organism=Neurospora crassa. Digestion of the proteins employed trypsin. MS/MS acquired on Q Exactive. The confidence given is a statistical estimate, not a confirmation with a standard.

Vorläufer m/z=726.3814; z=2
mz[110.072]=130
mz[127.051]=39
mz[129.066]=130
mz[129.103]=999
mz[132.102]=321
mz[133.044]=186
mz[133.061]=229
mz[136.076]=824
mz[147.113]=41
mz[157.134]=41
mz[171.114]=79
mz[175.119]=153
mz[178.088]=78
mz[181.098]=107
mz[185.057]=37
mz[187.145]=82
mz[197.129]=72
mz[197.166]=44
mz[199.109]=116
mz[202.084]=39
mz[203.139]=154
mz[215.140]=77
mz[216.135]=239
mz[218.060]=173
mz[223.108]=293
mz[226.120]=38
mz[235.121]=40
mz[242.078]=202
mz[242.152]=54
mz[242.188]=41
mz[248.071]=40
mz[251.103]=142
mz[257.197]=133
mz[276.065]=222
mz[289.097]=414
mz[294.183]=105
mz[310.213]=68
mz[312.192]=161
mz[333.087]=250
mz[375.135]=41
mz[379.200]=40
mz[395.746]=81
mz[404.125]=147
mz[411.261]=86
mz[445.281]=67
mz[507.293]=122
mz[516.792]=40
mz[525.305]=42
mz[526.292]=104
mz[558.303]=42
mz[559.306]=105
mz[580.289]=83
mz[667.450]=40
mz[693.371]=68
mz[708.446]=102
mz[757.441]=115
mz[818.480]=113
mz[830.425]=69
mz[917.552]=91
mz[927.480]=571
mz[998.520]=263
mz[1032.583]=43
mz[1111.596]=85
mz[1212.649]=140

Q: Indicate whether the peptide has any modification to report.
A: Yes. Present: carbamidomethylation on C10.

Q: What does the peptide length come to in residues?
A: Its length is 13 residues.

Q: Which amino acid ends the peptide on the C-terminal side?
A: L/I, leucine or isoleucine.

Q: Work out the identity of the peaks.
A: 132.102 [y1], 203.139 [y2], 251.103 [b2], 379.200 [b3], 507.293 [b4], 818.480 [b7], 917.552 [b8], 1032.583 [b9], 516.792 [b9^2], 242.152 [y3-H2O], 223.108 [a2], 289.097 [internal C(+57.02)GA], 294.183 [internal PTI-H2O], 312.192 [internal PTI], 333.087 [internal DC(+57.02)G], 375.135 [internal VDC(+57.02)], 404.125 [internal DC(+57.02)GA], 411.261 [internal PTIV], 526.292 [internal PTIVD], 133.044 [immonium C(cam)], 136.076 [immonium Y]

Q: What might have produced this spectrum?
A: YSKKPTIVDC(+57.02)GAL - very strong

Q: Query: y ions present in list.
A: y1 and y2.

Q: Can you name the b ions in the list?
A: b2, b3, b4, b7, b8 and b9.